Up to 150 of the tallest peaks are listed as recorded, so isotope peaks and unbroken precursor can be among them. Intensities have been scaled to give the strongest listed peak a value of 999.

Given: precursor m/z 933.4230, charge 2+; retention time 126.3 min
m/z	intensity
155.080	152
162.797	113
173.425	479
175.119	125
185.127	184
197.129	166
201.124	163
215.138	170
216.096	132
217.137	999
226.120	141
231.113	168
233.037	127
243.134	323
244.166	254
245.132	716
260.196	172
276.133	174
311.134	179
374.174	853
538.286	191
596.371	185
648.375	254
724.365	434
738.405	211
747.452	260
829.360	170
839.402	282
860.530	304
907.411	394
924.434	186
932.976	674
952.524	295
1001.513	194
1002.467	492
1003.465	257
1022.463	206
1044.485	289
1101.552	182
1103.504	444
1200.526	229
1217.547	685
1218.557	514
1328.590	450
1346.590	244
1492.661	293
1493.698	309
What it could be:
* MLEFQNTYDWDYIK (confidence 0.99)
Chemical formula: C87H120N18O26S | Explained intensity: 54% | Bond coverage: 9 of 13 | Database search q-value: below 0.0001 | Protein's organism: Enterocloster citroniae | Measured neutral mass: 1864.831 Da
Peak labels: [(215.138, "internal LE-CO"), (216.096, "internal NT"), (217.137, "a2"), (243.134, "internal LE"), (245.132, "b2"), (260.196, "y2"), (276.133, "internal FQ"), (374.174, "b3"), (538.286, "y4"), (724.365, "y5"), (839.402, "y6"), (1002.467, "y7"), (1003.465, "y7+i"), (1103.504, "y8"), (1200.526, "y9-NH3"), (1217.547, "y9"), (1218.557, "y9+i"), (1328.590, "y10-NH3"), (1492.661, "y11")]

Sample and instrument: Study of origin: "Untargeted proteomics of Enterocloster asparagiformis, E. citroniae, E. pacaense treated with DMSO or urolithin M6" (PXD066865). The sample: material: cell lysate; treatment: vehicle (DMSO); time: 4 h. The protein sample was treated with trypsin for digestion. The mass spectrometer was Orbitrap Fusion.